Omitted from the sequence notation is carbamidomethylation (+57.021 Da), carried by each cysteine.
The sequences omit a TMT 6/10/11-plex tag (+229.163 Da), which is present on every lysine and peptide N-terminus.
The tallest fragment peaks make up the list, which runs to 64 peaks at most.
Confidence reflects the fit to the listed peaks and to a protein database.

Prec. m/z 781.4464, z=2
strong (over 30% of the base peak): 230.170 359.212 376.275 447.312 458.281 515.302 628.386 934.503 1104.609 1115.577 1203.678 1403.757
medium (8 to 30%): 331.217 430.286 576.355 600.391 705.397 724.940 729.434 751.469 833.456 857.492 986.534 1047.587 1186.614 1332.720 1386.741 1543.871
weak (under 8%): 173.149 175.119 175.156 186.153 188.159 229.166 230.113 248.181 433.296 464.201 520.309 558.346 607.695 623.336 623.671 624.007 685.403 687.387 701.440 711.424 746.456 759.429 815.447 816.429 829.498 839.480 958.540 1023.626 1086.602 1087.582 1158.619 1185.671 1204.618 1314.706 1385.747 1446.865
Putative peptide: EVGLTQEEAK (0.99)
Formula: C62[13C]8H118N14[15N]2O23
Precursor mass error: +1.1 ppm
Explained intensity: 79%
Bonds covered: 9 of 9
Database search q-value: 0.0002
Taxon: Staphylococcus aureus
Residues whose order the peaks leave open: none
Assignments:
  376.275 y1
  447.312 y2
  576.355 y3
  705.397 y4
  833.456 y5
  934.503 y6
  1047.587 y7
  1104.609 y8
  1203.678 y9
  359.212 b1
  458.281 b2
  515.302 b3
  628.386 b4
  729.434 b5
  857.492 b6
  986.534 b7
  1115.577 b8
  1186.614 b9
  558.346 y3-H2O
  687.387 y4-H2O
  815.447 y5-H2O
  816.429 y5-NH3
  1086.602 y8-H2O
  1087.582 y8-NH3
  1185.671 y9-H2O
  711.424 b5-H2O
  839.480 b6-H2O
  331.217 a1
  430.286 a2
  600.391 a4
  701.440 a5
  829.498 a6
  958.540 a7
  1158.619 a9
  230.113 int(TQ)
  230.170 whole tag

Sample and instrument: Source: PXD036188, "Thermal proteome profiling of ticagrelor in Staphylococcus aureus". The sample comes from Staphylococcus aureus. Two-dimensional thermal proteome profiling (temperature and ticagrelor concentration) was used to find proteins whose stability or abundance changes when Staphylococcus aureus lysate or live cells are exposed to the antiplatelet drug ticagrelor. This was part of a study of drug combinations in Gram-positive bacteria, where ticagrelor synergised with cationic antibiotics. The proteins underwent trypsin digestion. For these measurements the instrument was Q Exactive.